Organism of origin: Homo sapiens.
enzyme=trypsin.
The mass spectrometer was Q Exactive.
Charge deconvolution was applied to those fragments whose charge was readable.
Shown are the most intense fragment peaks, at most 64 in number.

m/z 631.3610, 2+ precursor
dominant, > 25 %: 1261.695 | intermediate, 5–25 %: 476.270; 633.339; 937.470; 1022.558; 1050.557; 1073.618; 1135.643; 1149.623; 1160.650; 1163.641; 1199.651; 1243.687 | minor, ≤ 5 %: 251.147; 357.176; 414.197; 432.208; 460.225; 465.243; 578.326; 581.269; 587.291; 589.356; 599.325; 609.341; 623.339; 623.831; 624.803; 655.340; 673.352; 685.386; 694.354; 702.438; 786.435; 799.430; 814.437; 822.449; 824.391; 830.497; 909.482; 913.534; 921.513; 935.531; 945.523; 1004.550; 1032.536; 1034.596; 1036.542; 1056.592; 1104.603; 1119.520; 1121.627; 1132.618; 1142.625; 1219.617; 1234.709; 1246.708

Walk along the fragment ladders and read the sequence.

Precursor neutral mass is 1260.707 Da (m/z 631.3610, charge state 2+).

y ions: C-terminus first, starting mass water plus a proton (19.018):
y(n) 476.270: +457.252 = residues left unassigned
y(n) 589.356: +113.086 = L/I
y(n) 702.438: +113.082 = L/I
y(n) 830.497: +128.059 = Q
y(n) 945.523: +115.026 = D
y(n) 1073.618: +128.095 = K
y(n) 1160.650: +87.032 = S
Spacing between the final y ion and MH+: 101.06 = T

We read the b series from the N-terminus, starting from a proton (1.007):
b(n) 432.208: +431.201 = residues left unassigned
b(n) 673.352: +241.144 = perhaps L/I + Q (order unknown)
b(n) 786.435: +113.083 = L/I
From the last b ion to the whole peptide (MH+, less water): 457.27 = residues left unassigned

From these steps alone: TSKDQLL[457.252]. Each L may be isoleucine.

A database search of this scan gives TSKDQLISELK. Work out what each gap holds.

457.252: SELK, 457.254 by calculation
Calculated mass 1260.693 Da; observed 1260.707 Da.

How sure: 99%
Peaks accounted for:
| m/z | ion |
|---|---|
| 414.197 | b4-H2O |
| 432.208 | b4 |
| 476.270 | y4 |
| 589.356 | y5 |
| 655.340 | b6-H2O |
| 673.352 | b6 |
| 702.438 | y6 |
| 786.435 | b7 |
| 830.497 | y7 |
| 945.523 | y8 |
| 1056.592 | y9-NH3 |
| 1073.618 | y9 |
| 1160.650 | y10 |
| 1261.695 | prec |